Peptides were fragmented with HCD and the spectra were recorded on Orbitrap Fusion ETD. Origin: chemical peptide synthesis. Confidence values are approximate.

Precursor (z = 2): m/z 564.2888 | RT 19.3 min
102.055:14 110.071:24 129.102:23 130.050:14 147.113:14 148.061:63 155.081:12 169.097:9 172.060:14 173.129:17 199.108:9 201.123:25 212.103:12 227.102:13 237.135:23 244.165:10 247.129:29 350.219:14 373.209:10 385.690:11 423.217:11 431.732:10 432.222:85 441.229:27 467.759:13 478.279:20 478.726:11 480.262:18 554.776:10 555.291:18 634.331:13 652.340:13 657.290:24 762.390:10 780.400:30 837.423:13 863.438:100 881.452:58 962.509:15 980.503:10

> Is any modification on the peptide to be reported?
No modifications to list.

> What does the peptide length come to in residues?
10 amino acid residues.

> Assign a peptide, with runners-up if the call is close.
VHIQSSQTVE [very high, 99%]

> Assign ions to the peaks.
102.06 -> immonium E, 110.07 -> immonium H, 130.05 -> y1-H2O+, 148.06 -> y1+, 173.13 -> int TV-CO, 201.12 -> int TV, 237.14 -> b2+, 247.13 -> y2+, 350.22 -> b3+, 432.22 -> b8-H2O++, 441.23 -> b8++, 478.28 -> b4+, 555.29 -> p-H2O++, 634.33 -> b6-H2O+, 652.34 -> b6+, 762.39 -> b7-H2O+, 780.40 -> b7+, 863.44 -> b8-H2O+, 881.45 -> b8+, 962.51 -> b9-H2O+

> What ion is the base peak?
At m/z 863.438 the ion is b8-H2O+, which denotes the first 8 residues (VHIQSSQT), charge 1+ after loss of water.

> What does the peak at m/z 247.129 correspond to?
m/z 247.129 is y2+: the last 2 residues (VE), charge 1+.

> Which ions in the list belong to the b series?
b2, b3, b4, b6, b7 and b8.